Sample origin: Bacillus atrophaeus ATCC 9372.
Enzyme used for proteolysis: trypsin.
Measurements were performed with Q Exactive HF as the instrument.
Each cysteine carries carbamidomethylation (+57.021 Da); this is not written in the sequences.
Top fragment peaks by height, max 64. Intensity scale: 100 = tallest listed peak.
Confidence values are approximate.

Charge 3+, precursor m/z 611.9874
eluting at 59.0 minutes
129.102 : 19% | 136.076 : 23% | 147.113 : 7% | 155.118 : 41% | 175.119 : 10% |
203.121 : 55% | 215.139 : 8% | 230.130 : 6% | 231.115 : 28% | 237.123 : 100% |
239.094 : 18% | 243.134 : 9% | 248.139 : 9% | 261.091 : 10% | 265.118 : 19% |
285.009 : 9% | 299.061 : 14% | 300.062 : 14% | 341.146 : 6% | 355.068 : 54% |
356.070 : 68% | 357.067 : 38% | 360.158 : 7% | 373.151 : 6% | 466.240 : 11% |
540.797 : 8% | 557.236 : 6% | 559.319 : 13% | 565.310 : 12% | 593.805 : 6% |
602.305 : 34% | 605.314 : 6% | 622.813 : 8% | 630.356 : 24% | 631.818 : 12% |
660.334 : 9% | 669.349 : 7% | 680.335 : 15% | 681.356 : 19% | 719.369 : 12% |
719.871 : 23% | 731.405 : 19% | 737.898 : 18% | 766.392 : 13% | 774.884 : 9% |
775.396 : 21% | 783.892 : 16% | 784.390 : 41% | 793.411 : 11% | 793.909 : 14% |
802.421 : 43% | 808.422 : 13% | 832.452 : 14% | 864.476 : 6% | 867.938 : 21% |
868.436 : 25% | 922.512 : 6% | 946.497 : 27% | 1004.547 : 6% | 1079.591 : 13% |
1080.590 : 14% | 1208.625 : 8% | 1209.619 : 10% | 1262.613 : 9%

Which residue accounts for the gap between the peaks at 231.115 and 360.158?
gap=129.043; residue=glutamate (E); residue mass=129.043

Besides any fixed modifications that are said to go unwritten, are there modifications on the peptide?
No, nothing to report.

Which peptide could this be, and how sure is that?
VMELVEETKEHFSKK - confident, 99%

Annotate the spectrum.
203.121 is a2 | 802.421 is y13(2+) | 231.115 is b2 | 868.436 is y14(2+) isotope | 867.938 is y14(2+) | 775.396 is y6 | 129.102 is y1-H2O | 681.356 is y11(2+) | 737.898 is y12(2+) | 793.909 is y13-NH3(2+) | 631.818 is y10(2+) | 793.411 is y13-H2O(2+) | 622.813 is y10-H2O(2+) | 147.113 is y1 | 360.158 is b3 | 1004.547 is y8
Likely interfering peptide: TYETQEGTLKDVAYGR [z=3] - 175.119 is y1 | 265.118 is b2 | 466.240 is y4 | 565.310 is y5 | 680.335 is y6 | 1208.625 is y11